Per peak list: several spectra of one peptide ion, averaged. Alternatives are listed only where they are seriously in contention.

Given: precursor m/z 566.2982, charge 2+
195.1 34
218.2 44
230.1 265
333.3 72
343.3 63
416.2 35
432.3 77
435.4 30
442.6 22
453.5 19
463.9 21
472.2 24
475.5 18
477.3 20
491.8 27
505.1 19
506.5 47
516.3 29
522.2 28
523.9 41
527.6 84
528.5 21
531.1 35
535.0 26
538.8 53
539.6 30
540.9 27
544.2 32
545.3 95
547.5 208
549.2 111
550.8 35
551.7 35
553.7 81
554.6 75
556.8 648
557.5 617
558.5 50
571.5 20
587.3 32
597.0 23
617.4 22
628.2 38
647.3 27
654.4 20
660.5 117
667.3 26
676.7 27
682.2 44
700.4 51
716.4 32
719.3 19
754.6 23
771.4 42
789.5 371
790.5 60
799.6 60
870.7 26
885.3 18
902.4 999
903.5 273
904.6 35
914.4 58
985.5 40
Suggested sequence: TQIEDIVDAK
Estimated probability: 0.99
Modified residues: none; Chemical formula: C48H82N12O19; Theoretical neutral mass: 1130.5819 Da; Cleavages seen: 8 of 9; Protein match: Probable prefoldin subunit 4 (SPAC227.05, Q9UTD4); Protein's organism: Schizosaccharomyces pombe
Annotated peaks: 218.2 -> y2; 230.1 -> b2; 333.3 -> y3; 343.3 -> b3; 432.3 -> y4; 472.2 -> b4; 545.3 -> y5; 556.8 -> parent-H2O^2+; 587.3 -> b5; 660.5 -> y6; 700.4 -> b6; 789.5 -> y7; 790.5 -> y7 13C; 799.6 -> b7; 902.4 -> y8; 903.5 -> y8 13C; 914.4 -> b8; 985.5 -> b9

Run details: Material from Schizosaccharomyces pombe was analysed. The spectra were recorded with CID fragmentation. Fragments were measured at unit resolution, so match them within 0.5 m/z.